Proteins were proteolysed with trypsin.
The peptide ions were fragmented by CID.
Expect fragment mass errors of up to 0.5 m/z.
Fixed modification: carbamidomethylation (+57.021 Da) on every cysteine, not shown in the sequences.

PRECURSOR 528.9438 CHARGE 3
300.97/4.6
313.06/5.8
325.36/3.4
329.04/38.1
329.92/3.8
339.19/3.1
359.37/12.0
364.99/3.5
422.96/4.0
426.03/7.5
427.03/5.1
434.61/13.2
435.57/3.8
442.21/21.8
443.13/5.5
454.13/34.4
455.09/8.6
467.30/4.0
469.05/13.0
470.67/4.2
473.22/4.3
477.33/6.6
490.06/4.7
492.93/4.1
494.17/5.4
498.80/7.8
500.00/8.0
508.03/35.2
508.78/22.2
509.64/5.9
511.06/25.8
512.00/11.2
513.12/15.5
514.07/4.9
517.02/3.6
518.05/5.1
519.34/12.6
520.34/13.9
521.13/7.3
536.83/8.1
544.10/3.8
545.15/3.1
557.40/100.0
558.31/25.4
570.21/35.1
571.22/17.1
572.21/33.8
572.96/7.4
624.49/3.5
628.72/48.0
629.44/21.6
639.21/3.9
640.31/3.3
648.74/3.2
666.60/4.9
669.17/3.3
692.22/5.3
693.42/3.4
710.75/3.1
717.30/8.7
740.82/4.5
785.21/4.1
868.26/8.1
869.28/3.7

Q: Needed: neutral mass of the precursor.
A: A neutral mass of 1583.810 Da follows from (m/z − 1.00728) × 3.

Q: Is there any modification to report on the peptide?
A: None to report.

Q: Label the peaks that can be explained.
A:
y3	329.04
y7^2	359.37
b8^2	434.61
y4	442.21
y4 iso1	443.13
b4-H2O	454.13
b4-H2O iso1	455.09
y9^2	473.22
b9^2	508.03
y5	513.12
y5 iso1	514.07
b10^2	536.83
y11^2	557.40
y6	570.21
y6 iso1	571.22
b11^2	572.21
b12^2	628.72
y7	717.30
b8	868.26
b8 iso1	869.28

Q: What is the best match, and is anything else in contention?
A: EWGVPADLFGALPGR
Reliability: 0.99
Close rivals: none in contention

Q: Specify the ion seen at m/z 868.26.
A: That's b8 at m/z 868.26, in other words the first 8 residues (EWGVPADL), charge 1+.

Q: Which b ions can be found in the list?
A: b8, b9, b10, b11 and b12.

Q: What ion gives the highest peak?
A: At m/z 557.40 the ion is y11^2, which denotes the last 11 residues (PADLFGALPGR), charge 2+.